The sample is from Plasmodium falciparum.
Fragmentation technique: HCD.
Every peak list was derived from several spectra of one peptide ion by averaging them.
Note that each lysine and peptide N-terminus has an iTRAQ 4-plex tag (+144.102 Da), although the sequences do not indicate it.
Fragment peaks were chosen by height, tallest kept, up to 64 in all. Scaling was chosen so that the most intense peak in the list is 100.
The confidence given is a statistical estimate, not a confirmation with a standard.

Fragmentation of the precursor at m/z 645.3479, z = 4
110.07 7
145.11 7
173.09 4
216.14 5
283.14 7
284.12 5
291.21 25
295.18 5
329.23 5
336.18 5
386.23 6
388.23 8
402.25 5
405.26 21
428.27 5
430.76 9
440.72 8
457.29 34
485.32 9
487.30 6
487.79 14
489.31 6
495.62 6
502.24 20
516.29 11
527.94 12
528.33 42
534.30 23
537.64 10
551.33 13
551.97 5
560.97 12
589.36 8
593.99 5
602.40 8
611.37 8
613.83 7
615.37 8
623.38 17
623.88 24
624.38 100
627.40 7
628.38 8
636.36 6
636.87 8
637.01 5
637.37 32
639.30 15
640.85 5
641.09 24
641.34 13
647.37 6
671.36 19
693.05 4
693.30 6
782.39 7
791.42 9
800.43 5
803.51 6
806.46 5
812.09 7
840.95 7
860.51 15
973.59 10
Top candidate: NQDHLQVDKTNVVQHENK, 0.99
Modifications: only the fixed ones | Elemental formula: C101[13C]9H180N33[15N]3O35 | Bonds covered: 12 of 17 | Residues the ladder does not order: N1-D3, L5-Q6, K9-N11
Fragment annotation:
110.07  imm H
145.11  intact tag
291.21  y1
336.18  y4^2
388.23  y2-NH3
405.26  y2
440.72  b6^2
487.30  internal VDK
495.62  y10^3
502.24  b3
516.29  y3-H2O
527.94  b11^3
534.30  y3
560.97  b12^3
593.99  b13^3
639.30  b4
640.85  p-H2O^4
641.09  p-NH3^4
641.34  p-NH3^4 13C
647.37  y14^3
671.36  y4
693.05  y15^3
782.39  y5-NH3
791.42  b11^2
800.43  y11^2
840.95  b12^2